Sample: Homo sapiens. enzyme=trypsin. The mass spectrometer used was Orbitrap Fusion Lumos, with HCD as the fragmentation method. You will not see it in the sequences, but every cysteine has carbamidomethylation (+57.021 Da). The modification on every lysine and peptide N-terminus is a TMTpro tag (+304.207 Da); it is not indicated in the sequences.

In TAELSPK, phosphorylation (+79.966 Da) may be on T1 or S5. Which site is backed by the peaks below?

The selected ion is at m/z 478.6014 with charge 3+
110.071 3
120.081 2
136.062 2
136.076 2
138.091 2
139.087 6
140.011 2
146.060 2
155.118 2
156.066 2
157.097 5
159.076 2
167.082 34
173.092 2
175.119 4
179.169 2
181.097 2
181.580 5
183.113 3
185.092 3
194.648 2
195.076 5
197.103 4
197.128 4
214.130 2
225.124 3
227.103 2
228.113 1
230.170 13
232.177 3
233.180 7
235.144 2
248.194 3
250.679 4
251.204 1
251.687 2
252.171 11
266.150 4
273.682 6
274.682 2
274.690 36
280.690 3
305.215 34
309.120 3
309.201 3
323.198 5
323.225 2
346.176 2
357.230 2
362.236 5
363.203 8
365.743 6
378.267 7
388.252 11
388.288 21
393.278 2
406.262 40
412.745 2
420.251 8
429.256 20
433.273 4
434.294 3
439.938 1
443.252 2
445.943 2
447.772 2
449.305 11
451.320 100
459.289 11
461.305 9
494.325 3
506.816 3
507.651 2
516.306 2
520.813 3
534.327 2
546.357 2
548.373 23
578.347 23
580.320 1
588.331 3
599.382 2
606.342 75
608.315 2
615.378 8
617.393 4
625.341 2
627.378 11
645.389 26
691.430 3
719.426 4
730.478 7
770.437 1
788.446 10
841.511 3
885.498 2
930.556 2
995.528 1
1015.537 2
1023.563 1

The evidence from b1 at 406.262, b3 at 606.342 and b4 at 719.426 fits S5 and not T1. The modified site is S5, giving TAELS(ph)PK.

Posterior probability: 0.95
Marked peaks: 274.69 y2^2+; 305.22 cleaved tag; 309.20 y3-H3PO4^2+; 365.74 y4-H3PO4^2+; 378.27 a1; 406.26 b1; 434.29 y1-NH3; 445.94 p-H3PO4^3+; 449.31 a2; 451.32 y1; 459.29 b2-H2O; 548.37 y2; 578.35 a3; 588.33 b3-H2O; 606.34 b3; 617.39 y3-H3PO4; 691.43 a4; 719.43 b4; 730.48 y4-H3PO4; 788.45 b5-H3PO4; 885.50 b6-H3PO4; 930.56 y6-H3PO4